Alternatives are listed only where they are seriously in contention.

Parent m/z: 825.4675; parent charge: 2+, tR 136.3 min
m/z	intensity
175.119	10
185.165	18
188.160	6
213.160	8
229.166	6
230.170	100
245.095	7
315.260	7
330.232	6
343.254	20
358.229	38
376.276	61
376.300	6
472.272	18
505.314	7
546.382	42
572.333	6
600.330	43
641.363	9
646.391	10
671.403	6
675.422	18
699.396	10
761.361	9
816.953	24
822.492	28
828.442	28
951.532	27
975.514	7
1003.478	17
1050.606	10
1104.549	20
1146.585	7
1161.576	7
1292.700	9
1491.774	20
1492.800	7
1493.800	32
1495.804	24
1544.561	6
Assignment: [TMT6plex]-QNQVEFEGLK[TMT6plex] (prob. 99%)
Modifications: a TMT 6/10/11-plex tag on the N-terminus and a TMT 6/10/11-plex tag on K10; Monoisotopic mass: 1648.9190 Da; Precursor mass error: +0.9 ppm; Cleavages seen: 9 of 9; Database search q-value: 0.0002; Protein: Protein bicaudal D homolog 2 (BICD2, Q8TD16); Location: 200-209; Neutral mass: 1648.920 Da; Order not shown by the fragments: none
Fragment matches: 376.276 -> y1; 546.382 -> y3; 675.422 -> y4; 822.492 -> y5; 951.532 -> y6; 1050.606 -> y7; 1292.700 -> y9; 358.229 -> b1; 472.272 -> b2; 600.330 -> b3; 699.396 -> b4; 828.442 -> b5; 975.514 -> b6; 1104.549 -> b7; 1161.576 -> b8; 330.232 -> a1; 572.333 -> a3; 671.403 -> a4; 816.953 -> precursor-17(2+); 230.170 -> intact tag

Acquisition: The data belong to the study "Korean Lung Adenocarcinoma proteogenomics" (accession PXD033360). organism=Homo sapiens. Conditions of this sample: material: lung tissue; clinical group: never-smoker lung adenocarcinoma without EGFR or ALK alteration; extract: tryptic peptides, high-pH reversed-phase fraction, global proteome; fraction: 9. Proteins were subjected to digestion with trypsin. Spectra were recorded on Q Exactive using HCD fragmentation.